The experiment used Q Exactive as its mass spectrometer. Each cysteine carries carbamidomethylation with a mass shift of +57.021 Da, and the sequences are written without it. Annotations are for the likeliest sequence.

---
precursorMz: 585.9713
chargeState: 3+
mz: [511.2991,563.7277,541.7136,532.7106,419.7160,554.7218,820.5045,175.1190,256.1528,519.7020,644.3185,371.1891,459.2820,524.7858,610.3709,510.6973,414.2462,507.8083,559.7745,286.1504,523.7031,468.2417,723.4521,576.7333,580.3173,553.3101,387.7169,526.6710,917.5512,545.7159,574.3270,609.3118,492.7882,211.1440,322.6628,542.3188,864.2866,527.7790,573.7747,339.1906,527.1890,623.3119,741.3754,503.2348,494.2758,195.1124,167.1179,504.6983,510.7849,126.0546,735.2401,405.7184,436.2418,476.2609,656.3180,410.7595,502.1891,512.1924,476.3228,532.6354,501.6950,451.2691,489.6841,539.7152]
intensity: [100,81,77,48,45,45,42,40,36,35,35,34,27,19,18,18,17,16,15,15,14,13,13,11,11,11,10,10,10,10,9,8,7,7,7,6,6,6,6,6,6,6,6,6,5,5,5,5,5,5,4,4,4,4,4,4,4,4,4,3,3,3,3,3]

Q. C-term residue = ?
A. Arginine (R)

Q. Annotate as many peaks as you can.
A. 175.1190 y(1) +R | 414.2462 y(4) +PAA | 511.2991 y(5) +P | 256.1528 y(5) 2+ | 610.3709 y(6) +V | 723.4521 y(7) +L | 820.5045 y(8) +P | 410.7595 y(8) 2+ | 917.5512 y(9) +P | 459.2820 y(9) 2+ | 507.8083 y(10) 2+ +P | 573.7747 b(9) 2+ | 623.3119 b(10) 2+ +V | 494.2758 y(5)-NH3 | 644.3185 b(5)-H3PO4 | 322.6628 b(5)-H3PO4 2+ | 741.3754 b(6)-H3PO4 | 371.1891 b(6)-H3PO4 2+ | 419.7160 b(7)-H3PO4 2+ | 468.2417 b(8)-H3PO4 2+ | 524.7858 b(9)-H3PO4 2+ | 553.3101 precursor-H3PO4 3+ | 167.1179 internal PP-CO | 195.1124 internal PP | 211.1440 internal PL

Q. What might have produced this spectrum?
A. M(ox)RKET(ph)PPPLVPPAAR (99%)

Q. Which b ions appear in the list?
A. b9 and b10.

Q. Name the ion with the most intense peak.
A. m/z 511.2991 is assigned as y(5), that is, the last 5 residues (PPAAR), charge 1+.